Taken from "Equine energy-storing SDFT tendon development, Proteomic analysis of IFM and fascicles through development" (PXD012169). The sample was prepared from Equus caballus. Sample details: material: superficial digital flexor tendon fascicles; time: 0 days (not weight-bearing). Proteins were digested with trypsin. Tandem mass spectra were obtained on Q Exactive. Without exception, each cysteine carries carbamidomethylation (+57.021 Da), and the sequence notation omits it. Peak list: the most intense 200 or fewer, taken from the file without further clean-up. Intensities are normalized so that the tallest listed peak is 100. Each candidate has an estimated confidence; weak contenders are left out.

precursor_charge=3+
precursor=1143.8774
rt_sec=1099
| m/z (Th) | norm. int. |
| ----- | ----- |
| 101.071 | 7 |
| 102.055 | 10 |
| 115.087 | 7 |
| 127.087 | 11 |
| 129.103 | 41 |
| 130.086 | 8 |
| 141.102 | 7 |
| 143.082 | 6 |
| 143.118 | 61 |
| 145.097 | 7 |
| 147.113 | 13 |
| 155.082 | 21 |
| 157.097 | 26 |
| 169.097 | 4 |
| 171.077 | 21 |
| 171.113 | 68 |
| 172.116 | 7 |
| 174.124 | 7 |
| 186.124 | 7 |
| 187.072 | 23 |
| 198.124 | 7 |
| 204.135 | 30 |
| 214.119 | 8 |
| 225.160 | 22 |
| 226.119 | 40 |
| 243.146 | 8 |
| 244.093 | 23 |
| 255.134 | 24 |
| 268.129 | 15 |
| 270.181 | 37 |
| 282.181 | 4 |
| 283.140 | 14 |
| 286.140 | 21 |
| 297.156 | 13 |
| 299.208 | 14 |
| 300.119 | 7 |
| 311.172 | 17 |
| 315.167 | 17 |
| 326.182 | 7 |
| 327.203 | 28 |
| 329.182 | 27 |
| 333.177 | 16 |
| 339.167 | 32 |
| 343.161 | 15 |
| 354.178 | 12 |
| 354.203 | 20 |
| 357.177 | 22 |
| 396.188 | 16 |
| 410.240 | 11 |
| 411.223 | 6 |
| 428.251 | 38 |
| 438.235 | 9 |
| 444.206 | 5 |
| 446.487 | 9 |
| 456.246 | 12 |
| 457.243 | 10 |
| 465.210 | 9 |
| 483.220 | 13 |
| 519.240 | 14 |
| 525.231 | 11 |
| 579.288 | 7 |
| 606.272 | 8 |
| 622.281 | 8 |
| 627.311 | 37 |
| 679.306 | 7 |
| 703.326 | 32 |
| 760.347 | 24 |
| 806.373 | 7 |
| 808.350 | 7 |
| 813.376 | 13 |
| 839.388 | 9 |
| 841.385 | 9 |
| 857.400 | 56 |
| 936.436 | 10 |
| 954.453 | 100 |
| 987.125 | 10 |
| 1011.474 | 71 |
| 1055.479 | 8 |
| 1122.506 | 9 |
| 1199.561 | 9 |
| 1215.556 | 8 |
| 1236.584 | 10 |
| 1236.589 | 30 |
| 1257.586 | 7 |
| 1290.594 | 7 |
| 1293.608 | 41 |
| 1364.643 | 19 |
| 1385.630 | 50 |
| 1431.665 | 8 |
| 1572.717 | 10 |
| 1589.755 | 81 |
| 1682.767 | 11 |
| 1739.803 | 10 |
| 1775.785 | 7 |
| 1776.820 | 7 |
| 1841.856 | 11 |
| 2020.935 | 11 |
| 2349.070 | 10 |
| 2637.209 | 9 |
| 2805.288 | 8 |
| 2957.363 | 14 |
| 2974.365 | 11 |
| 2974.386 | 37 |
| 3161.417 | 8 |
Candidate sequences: none found
Precursor neutral mass: 3428.610 Da